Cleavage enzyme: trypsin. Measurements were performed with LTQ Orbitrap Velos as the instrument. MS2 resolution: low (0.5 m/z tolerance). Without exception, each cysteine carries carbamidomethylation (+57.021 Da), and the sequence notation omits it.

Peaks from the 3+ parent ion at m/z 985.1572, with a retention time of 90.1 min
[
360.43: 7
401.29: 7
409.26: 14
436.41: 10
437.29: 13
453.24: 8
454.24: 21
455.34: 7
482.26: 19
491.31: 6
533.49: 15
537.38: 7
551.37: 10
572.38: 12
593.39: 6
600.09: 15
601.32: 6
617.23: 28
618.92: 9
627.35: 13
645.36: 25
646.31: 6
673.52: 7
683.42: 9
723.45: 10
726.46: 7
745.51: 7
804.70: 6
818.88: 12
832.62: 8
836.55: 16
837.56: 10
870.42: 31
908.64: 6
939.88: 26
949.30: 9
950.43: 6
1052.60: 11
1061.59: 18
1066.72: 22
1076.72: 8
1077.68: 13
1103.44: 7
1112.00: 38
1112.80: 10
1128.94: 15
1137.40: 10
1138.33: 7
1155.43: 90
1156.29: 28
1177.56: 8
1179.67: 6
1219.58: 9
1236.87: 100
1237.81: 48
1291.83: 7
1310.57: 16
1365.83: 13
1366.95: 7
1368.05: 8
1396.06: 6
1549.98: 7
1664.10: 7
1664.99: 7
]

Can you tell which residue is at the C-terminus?
Lysine (K)

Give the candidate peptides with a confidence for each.
YGGGFYSTQDTINAIEGLTEYSLLGRK (0.99)

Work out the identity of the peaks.
1236.87 -> y(11) or y(22)²⁺, 1155.43 -> y(21)²⁺, 1112.00 -> y(20)²⁺, 939.88 -> y(17)²⁺, 645.36 -> b(6), 1066.72 -> y(9), 454.24 -> a(5), 482.26 -> b(5), 836.55 -> y(7), 1310.57 -> y(23)²⁺, 1365.83 -> y(12), 627.35 -> b(6)-H2O, 837.56 -> y(7) 13C, 683.42 -> y(12)²⁺, 618.92 -> y(11)²⁺, 832.62 -> y(15)²⁺, 1177.56 -> b(11), 360.43 -> y(3), 673.52 -> y(6), 1664.10 -> y(15), 1366.95 -> y(12) 13C, 1549.98 -> y(14), 1664.99 -> y(15) 13C, 593.39 -> y(16)³⁺, 646.31 -> b(6) 13C, 1179.67 -> y(10)

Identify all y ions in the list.
y3, y6, y7, y9, y10, y11, y12, y14, y15, y16, y17, y20, y21 and y23.

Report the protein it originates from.
Complement C5 (JEQ12_008673, A0A836D8J7), residues 1401 to 1427; it is shared, with other genes numbering 1.

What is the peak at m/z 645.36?
The peak at m/z 645.36 is b(6): the first 6 residues (YGGGFY), charge 1+.

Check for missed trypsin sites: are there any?
The enzyme failed to cut after R26, giving a count of 1.